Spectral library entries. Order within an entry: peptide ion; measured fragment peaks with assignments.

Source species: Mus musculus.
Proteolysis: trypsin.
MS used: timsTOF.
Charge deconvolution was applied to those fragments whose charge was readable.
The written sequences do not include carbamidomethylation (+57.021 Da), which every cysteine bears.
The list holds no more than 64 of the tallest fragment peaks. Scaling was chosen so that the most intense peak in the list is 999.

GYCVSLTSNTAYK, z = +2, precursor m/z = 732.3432
m/z:101.0714; h:40
m/z:102.0554; h:89
m/z:106.0503; h:51
m/z:110.0715; h:153
m/z:112.0508; h:52
m/z:120.0809; h:999
m/z:129.1023; h:315; id:y1-H2O
m/z:131.0816; h:41
m/z:133.0430; h:256; id:imm. C(cam)
m/z:136.0617; h:53
m/z:136.0757; h:149; id:imm. Y
m/z:143.1176; h:47
m/z:147.1127; h:71; id:y1
m/z:152.0566; h:131
m/z:169.1332; h:50
m/z:171.1127; h:47
m/z:173.0919; h:36
m/z:175.1190; h:79
m/z:193.0970; h:88; id:a2
m/z:197.1286; h:38
m/z:199.0711; h:48
m/z:200.1393; h:49
m/z:201.1234; h:43
m/z:216.0984; h:46
m/z:217.0809; h:91
m/z:221.0909; h:37; id:b2
m/z:231.1251; h:143
m/z:232.1114; h:79
m/z:235.1063; h:56
m/z:244.1651; h:126
m/z:249.1218; h:45
m/z:253.1181; h:280
m/z:266.1612; h:106
m/z:288.2029; h:55
m/z:290.1129; h:126
m/z:304.1622; h:42
m/z:310.1749; h:43; id:y2
m/z:346.1390; h:80
m/z:357.1758; h:57
m/z:364.1498; h:61
m/z:373.2087; h:45
m/z:381.1226; h:132; id:b3
m/z:584.2673; h:47
m/z:597.7805; h:83
m/z:683.3358; h:47; id:y6
m/z:735.3754; h:52
m/z:784.3807; h:127; id:y7
m/z:819.3864; h:50
m/z:849.4213; h:194
m/z:897.4635; h:60; id:y8
m/z:918.4474; h:40
m/z:947.4128; h:37
m/z:978.4612; h:37
m/z:984.4986; h:252; id:y9
m/z:996.4880; h:193
m/z:1048.4875; h:44
m/z:1065.5078; h:156
m/z:1083.5240; h:74
m/z:1083.5475; h:98; id:y10
m/z:1087.5979; h:73
m/z:1097.5452; h:42
m/z:1194.5427; h:63
m/z:1212.5641; h:384
m/z:1265.6168; h:46
ID confidence: very strong, 99%

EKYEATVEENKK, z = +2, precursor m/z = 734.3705
m/z:102.0552; h:44; id:a1
m/z:110.0715; h:102
m/z:119.0819; h:196
m/z:129.0657; h:83
m/z:129.1024; h:999; id:y1-H2O
m/z:130.0865; h:175; id:y1-NH3
m/z:133.0433; h:54
m/z:136.0759; h:67; id:imm. Y
m/z:147.0763; h:43
m/z:147.1127; h:215; id:y1
m/z:170.6718; h:29
m/z:175.1187; h:130
m/z:183.1128; h:51
m/z:185.0553; h:53
m/z:203.0664; h:44
m/z:213.0875; h:34
m/z:215.1367; h:44
m/z:222.1245; h:48
m/z:226.1179; h:82
m/z:240.0989; h:50
m/z:240.1342; h:420; id:b2-H2O
m/z:243.1469; h:32
m/z:244.0932; h:33
m/z:244.1641; h:32
m/z:258.1082; h:37
m/z:262.0847; h:198
m/z:270.1454; h:75
m/z:276.0641; h:134
m/z:301.1139; h:46
m/z:363.0964; h:67
m/z:389.2523; h:54; id:y3
m/z:402.2805; h:66
m/z:403.1985; h:59; id:b3-H2O
m/z:409.1528; h:36
m/z:421.2066; h:49; id:b3
m/z:450.1288; h:39
m/z:460.2129; h:31
m/z:518.2979; h:36; id:y4
m/z:532.2341; h:35; id:b4-H2O
m/z:579.2176; h:58
m/z:586.2990; h:32
m/z:613.2552; h:33
m/z:628.8219; h:42
m/z:629.3552; h:62
m/z:647.3425; h:31; id:y5
m/z:676.8850; h:44
m/z:681.3430; h:48
m/z:694.2418; h:85
m/z:716.3549; h:33
m/z:725.3628; h:150; id:prec-H2O^2+
m/z:746.4091; h:37; id:y6
m/z:791.3387; h:53
m/z:809.2724; h:394
m/z:810.2602; h:60
m/z:847.4470; h:155; id:y7
m/z:918.4985; h:58; id:y8
m/z:1017.5034; h:135
m/z:1030.5035; h:46; id:y9-NH3
m/z:1047.5360; h:82; id:y9
m/z:1079.3987; h:126
m/z:1105.4374; h:39
m/z:1210.5812; h:176; id:y10
m/z:1211.6051; h:41
m/z:1403.7200; h:37
ID confidence: very strong, 99%